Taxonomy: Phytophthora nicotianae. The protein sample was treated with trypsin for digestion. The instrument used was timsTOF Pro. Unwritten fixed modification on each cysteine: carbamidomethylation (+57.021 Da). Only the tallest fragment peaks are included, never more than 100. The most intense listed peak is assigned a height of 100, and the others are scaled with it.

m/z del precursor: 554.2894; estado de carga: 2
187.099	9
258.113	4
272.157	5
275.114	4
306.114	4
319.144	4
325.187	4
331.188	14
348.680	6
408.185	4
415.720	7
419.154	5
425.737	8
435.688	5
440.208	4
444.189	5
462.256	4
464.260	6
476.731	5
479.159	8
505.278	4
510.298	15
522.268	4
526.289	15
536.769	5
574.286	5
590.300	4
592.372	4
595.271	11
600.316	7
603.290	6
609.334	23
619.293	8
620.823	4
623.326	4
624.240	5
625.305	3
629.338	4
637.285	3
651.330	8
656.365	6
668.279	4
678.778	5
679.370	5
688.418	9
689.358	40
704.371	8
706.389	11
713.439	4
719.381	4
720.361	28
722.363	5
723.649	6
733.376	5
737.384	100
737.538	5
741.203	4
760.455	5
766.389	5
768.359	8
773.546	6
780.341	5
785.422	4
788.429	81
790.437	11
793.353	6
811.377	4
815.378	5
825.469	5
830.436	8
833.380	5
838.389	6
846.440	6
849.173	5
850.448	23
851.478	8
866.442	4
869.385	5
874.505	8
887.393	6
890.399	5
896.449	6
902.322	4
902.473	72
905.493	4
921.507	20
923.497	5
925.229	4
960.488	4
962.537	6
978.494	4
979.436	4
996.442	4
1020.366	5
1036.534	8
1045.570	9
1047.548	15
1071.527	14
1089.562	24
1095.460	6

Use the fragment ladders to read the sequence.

The precursor at m/z 554.2894 with charge 2+ has a neutral mass of 1106.564 Da.

y ions, from the C-terminus, starting at water plus a proton (19.018):
y 462.256: +443.238 = a gap, not read here
y 609.334: +147.078 = F
y 737.384: +128.050 = Q
y 921.507: +184.123 = a mass that would fit A + L/I
y 1036.534: +115.027 = D
Last y -> MH+ (whole peptide): 71.04 = A

b series read N-terminus first; origin at a proton (1.007):
b 258.113: +257.106 = a mass that would fit A + W, or E + Q
b 846.440: +588.327 = a gap, not read here
Delta mass, final b ion to full peptide (MH+ minus water): 243.12 = a mass that would fit D + K, or R + S

Between the cleavages of b 258.113 and y 921.507, by the precursor mass: 71.04 = A
Between the cleavages of b 258.113 and y 737.384, by the precursor mass: 113.08 = L/I
Between the cleavages of b 846.440 and y 462.256, by the precursor mass: 200.12 = a mass that would fit L/I + S, or T + V

Result: ADALQF[200.12][243.12], incomplete where a mass is shown. Mass does not tell L from I, so L stands for either.

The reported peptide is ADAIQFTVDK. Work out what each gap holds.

TV accounts for the 200.12 gap (calc. 200.116).
DK accounts for the 243.12 gap (calc. 243.122).
Peptide mass: 1106.561 Da (calculated).

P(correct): 99%
Ions assigned: y4 462.256, y5 609.334, y6 737.384, y7^2+ 425.737, y8 921.507, y9 1036.534, b3 258.113, b8 846.440, y6-H2O 719.381, y6-NH3 720.361